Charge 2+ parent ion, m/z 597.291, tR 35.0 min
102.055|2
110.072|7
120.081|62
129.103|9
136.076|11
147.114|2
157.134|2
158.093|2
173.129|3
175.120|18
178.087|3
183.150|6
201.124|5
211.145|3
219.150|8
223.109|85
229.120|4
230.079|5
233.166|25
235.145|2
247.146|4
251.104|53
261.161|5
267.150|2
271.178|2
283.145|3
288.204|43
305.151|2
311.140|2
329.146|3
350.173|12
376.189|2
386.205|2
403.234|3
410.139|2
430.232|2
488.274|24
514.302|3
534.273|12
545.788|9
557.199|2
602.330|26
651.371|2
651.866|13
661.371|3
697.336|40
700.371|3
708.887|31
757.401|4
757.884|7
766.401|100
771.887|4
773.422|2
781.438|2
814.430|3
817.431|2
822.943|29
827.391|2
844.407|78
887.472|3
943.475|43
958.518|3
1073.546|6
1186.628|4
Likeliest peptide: SYVFYMDIR 0.99
PTMs: none
Calculated monoisotopic mass: 1192.5587 Da
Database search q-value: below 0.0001
Protein: Heterodisulfide reductase, A subunit (hdrA, Q729E9)
Organism: Nitratidesulfovibrio vulgaris
Precursor neutral mass: 1192.567 Da
Peak annotations:
102.055|2 <none>
110.072|7 <none>
120.081|62 <imm(F)>
129.103|9 <none>
136.076|11 <imm(Y)>
147.114|2 <none>
157.134|2 <none>
158.093|2 <y1-NH3>
173.129|3 <none>
175.120|18 <y1>
178.087|3 <none>
183.150|6 <none>
201.124|5 <internal DI-CO>
211.145|3 <none>
219.150|8 <internal VF-CO>
223.109|85 <a2>
229.120|4 <internal DI>
230.079|5 <none>
233.166|25 <none>
235.145|2 <none>
247.146|4 <internal VF>
251.104|53 <b2>
261.161|5 <none>
267.150|2 <none>
271.178|2 <y2-NH3>
283.145|3 <internal FY-CO>
288.204|43 <y2>
305.151|2 <none>
311.140|2 <internal FY>
329.146|3 <none>
350.173|12 <b3>
376.189|2 <none>
386.205|2 <y3-NH3>
403.234|3 <y3>
410.139|2 <internal YMD>
430.232|2 <none>
488.274|24 <none>
514.302|3 <none>
534.273|12 <y4>
545.788|9 <none>
557.199|2 <none>
602.330|26 <none>
651.371|2 <none>
651.866|13 <none>
661.371|3 <none>
697.336|40 <y5>
700.371|3 <none>
708.887|31 <none>
757.401|4 <none>
757.884|7 <none>
766.401|100 <none>
771.887|4 <none>
773.422|2 <none>
781.438|2 <none>
814.430|3 <none>
817.431|2 <none>
822.943|29 <none>
827.391|2 <none>
844.407|78 <y6>
887.472|3 <none>
943.475|43 <y7>
958.518|3 <none>
1073.546|6 <none>
1186.628|4 <none>

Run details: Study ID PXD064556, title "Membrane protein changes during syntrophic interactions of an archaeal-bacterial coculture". Species in the dataset: Nitratidesulfovibrio vulgaris str. Hildenborough and Methanococcus maripaludis S2. Experimental condition: material: whole cells; medium: CCMA medium, anaerobic, 37 °C; time: stationary phase. Proteolysis: trypsin. Fragmentation: HCD; instrument: Orbitrap Exploris 480.